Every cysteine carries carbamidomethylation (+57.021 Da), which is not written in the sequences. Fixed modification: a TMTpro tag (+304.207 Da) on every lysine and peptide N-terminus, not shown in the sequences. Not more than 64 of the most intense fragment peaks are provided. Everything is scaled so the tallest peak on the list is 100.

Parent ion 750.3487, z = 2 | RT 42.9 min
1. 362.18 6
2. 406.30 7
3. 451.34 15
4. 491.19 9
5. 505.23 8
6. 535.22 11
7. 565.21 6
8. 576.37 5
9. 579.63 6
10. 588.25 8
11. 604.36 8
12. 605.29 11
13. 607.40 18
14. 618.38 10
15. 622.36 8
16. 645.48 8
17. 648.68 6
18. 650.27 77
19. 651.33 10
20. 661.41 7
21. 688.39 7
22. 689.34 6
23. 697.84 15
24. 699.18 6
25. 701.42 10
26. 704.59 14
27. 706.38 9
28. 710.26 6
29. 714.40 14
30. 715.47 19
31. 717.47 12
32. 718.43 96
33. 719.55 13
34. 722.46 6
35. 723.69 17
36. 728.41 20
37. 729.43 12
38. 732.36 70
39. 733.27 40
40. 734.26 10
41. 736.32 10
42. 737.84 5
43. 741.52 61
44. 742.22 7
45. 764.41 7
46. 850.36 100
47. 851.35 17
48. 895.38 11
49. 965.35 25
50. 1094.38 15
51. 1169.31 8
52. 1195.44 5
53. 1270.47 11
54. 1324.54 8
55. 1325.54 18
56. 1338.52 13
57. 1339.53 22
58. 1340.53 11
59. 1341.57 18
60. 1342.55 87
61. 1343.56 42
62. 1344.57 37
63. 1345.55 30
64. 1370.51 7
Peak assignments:
y4: 491.19
y6 +GG: 605.29
y7 +M: 736.32
y8 +N: 850.36
y9 +D: 965.35
y10 +E: 1094.38
b1 +T: 406.30
b2 +E: 535.22
b3 +D: 650.27
b4 +N: 764.41
b5 +M: 895.38
b8 +GGC: 1169.31
b10 +GV: 1325.54
y6-NH3: 588.25
a3: 622.36
precursor-H2O++: 741.52
b3 13C: 651.33
y8 13C: 851.35
Putative peptide: TEDNMGGCGVR 99%
Mods: only the fixed ones
Elemental formula: C52[13C]7H99N17[15N]2O22S2
Monoisotopic mass: 1498.6829 Da
Protein: Intracellular hyaluronan-binding protein 4 (HABP4, Q5JVS0)
Position in protein: 229-239
Species: Homo sapiens
Neutral mass: 1498.683 Da
Stretches of unproven order: G9-V10

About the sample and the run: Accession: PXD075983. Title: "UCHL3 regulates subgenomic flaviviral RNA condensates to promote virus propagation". The sample analysed here came from Homo sapiens. Sample conditions: strain: HEK293; material: streptavidin pulldown of cell lysate; extract: biotinylated proteins (BASU proximity labelling, streptavidin enrichment); mixed conditions: ZIKV sfRNA-BoxB or control RNA motif, Zika virus or mock infection. enzyme=trypsin. Instrument: Q Exactive HF (fragmentation by CID). Fragment masses are of low resolution, good to about 0.5 m/z.